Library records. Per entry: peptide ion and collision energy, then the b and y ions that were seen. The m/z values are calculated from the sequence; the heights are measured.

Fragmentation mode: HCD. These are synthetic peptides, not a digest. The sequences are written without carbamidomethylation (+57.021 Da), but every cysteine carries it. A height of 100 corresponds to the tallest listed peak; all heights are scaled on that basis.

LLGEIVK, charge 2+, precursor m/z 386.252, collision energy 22
(147.11) 2 y1
(227.18) 19 b2
(246.18) 3 y2
(329.71) 2 y6^2
(359.27) 2 y3
(413.24) 1 b4
(545.33) 100 y5
(658.41) 37 y6

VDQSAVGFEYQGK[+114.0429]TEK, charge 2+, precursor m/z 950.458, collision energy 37
(147.11) 10 y1
(215.10) 31 b2
(276.16) 7 y2
(343.16) 31 b3
(377.20) 34 y3
(430.19) 12 b4
(501.23) 24 b5
(600.30) 3 b6
(619.34) 35 y4
(657.32) 4 b7
(676.36) 100 y5
(804.42) 25 y6
(967.48) 49 y7
(1096.53) 26 y8
(1243.60) 18 y9
(1300.62) 71 y10
(1399.69) 22 y11
(1470.72) 8 y12
(1557.75) 4 y13

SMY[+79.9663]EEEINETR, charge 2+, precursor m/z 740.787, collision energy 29
(175.12) 12 y1
(219.08) 27 b2
(276.17) 17 y2
(405.21) 13 y3
(462.11) 41 b3
(519.25) 56 y4
(591.15) 25 b4
(632.34) 38 y5
(697.27) 14 y10^2
(720.19) 11 b5
(761.38) 46 y6
(849.24) 11 b6
(890.42) 46 y7
(1019.46) 49 y8
(1262.49) 100 y9

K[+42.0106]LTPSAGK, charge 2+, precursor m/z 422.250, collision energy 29
(147.11) 7 y1
(204.13) 13 y2
(275.17) 14 y3
(284.20) 34 b2
(362.20) 13 y4
(385.24) 27 b3
(459.26) 64 y5
(560.30) 100 y6
(673.39) 23 y7

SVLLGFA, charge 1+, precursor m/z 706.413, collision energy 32
(187.11) 51 b2
(237.12) 22 y2
(294.14) 10 y3
(300.19) 100 b3
(407.23) 10 y4
(413.28) 6 b4
(470.30) 8 b5

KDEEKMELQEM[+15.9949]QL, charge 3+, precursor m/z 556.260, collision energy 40
(132.10) 100 y1
(244.13) 37 b2
(260.16) 11 y2
(373.17) 20 b3
(381.18) 9 b6^2
(445.70) 17 b7^2
(566.27) 26 b9^2
(583.28) 14 y9^2
(630.31) 43 b5
(630.79) 20 b10^2
(664.30) 9 y5
(761.35) 17 b6
(890.39) 23 b7
(1003.48) 20 b8

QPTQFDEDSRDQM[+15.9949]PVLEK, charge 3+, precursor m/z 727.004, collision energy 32
(147.11) 41 y1
(226.12) 3 b2
(276.16) 35 y2
(327.17) 38 b3
(389.24) 35 y3
(585.36) 38 y5
(609.81) 93 y10^2
(660.28) 3 b11^2
(667.32) 17 y11^2
(731.85) 40 y12^2
(789.36) 97 y13^2
(797.83) 3 b13^2
(846.35) 3 b14^2
(860.45) 7 y7
(862.89) 100 y14^2
(926.92) 13 y15^2
(977.45) 28 y16^2
(1025.97) 4 y17^2